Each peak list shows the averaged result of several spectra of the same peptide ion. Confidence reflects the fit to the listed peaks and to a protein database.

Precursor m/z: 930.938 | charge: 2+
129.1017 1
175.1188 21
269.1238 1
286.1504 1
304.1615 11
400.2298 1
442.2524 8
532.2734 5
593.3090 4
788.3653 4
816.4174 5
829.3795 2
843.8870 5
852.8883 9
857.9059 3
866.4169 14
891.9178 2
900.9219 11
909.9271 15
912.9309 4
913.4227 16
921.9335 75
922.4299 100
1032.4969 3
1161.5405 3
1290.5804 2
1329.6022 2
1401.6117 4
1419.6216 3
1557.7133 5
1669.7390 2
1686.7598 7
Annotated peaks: {"y1 +R": 175.1188, "y2 +E": 304.1615, "y4 +VE": 532.2734, "y10": 1032.4969, "y11 +E": 1161.5405, "y12 +E": 1290.5804, "y13 +E": 1419.6216, "y14++ +R": 788.3653, "y15++ +R": 866.4169, "b2 +ER": 286.1504, "b3 +R": 442.2524, "b6 +EEE": 829.3795, "b12": 1329.6022, "b14 +VE": 1557.7133, "b15 +E": 1686.7598, "b15++": 843.8870, "y13-H2O": 1401.6117, "y15-NH3++": 857.9059, "b2-NH3": 269.1238, "b15-NH3": 1669.7390, "parent-H2O++": 921.9335, "parent-NH3++": 922.4299}
ID: ERREEESAAAAEVEER (confidence 99%)
Calculated mass: 1859.8609 Da | Backbone bonds with an ion: 9 of 15 | Source protein: DNA-binding protein H-NS (hns, P0ACF8) | Position in protein: 39-54 | Organism: Escherichia coli | Stretches of unproven order: S7-E12, V13-E14

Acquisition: Organism of origin: Escherichia coli. Fragmentation by HCD.